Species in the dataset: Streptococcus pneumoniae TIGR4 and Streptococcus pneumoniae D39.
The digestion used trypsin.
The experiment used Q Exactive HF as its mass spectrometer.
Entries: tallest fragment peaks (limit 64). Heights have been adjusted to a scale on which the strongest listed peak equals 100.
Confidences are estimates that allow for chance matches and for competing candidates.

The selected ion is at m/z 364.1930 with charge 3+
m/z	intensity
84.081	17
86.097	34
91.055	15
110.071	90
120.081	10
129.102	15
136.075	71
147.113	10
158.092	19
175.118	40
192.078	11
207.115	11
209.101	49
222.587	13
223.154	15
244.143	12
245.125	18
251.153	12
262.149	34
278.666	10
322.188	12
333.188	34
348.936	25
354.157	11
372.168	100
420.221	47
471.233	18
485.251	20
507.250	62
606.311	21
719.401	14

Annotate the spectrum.
86.10 (L/I immonium) | 110.07 (H immonium) | 136.08 (Y immonium) | 158.09 (y1-NH3+) | 175.12 (y1+) | 207.12 (a2+) | 209.10 (AH internal) | 244.14 (y2-H2O+) | 245.13 (y2-NH3+) | 262.15 (y2+) | 322.19 (AHI internal) | 333.19 (y3+) | 354.16 (b3-H2O+) | 372.17 (b3+) | 420.22 (y4+) | 485.25 (b4+) | 507.25 (y5+) | 606.31 (y6+) | 719.40 (y7+)

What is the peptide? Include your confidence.
1. YAHIVSSASR - 0.99

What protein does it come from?
Dihydroxy-acid dehydratase (ilvD, Q04I44, Streptococcus pneumoniae), residues 543 to 552.

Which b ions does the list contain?
b3 and b4.

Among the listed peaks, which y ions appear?
y1, y2, y3, y4, y5, y6 and y7.

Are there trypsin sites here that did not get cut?
Zero.